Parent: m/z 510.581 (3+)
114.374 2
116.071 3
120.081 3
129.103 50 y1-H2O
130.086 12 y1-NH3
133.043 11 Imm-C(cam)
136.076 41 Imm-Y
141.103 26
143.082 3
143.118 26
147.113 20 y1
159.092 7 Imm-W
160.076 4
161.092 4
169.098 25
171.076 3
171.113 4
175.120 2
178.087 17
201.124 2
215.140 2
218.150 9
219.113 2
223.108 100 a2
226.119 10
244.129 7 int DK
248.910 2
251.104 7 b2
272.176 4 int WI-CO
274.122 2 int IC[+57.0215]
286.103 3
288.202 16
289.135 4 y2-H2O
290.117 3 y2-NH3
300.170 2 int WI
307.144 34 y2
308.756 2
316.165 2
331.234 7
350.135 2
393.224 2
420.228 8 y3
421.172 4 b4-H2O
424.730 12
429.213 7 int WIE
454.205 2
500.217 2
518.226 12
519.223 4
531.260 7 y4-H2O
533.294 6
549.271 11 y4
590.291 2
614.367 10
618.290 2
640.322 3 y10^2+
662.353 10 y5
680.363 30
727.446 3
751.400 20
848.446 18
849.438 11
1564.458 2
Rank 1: SYSTDKWIEIC[+57.0215]K [almost certain, 99%]
Calculated monoisotopic mass: 1528.7232 Da | Share of listed intensity explained: 53% | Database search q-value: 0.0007 | Protein: Citrate synthase, mitochondrial (cit-1, P34085) | Location: 456-467 | Neutral mass: 1528.721 Da | Order not shown by the fragments: S1-Y2, S3-W7

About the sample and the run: organism=Neurospora crassa. The sample: strain: FGSC 2489; genotype: wild type; medium: Vogel's salts, pre-grown on 2% sucrose; treatment: cellobiose; dose: 0.5%; time: 2 minute. Enzyme: trypsin. Which instrument? Q Exactive.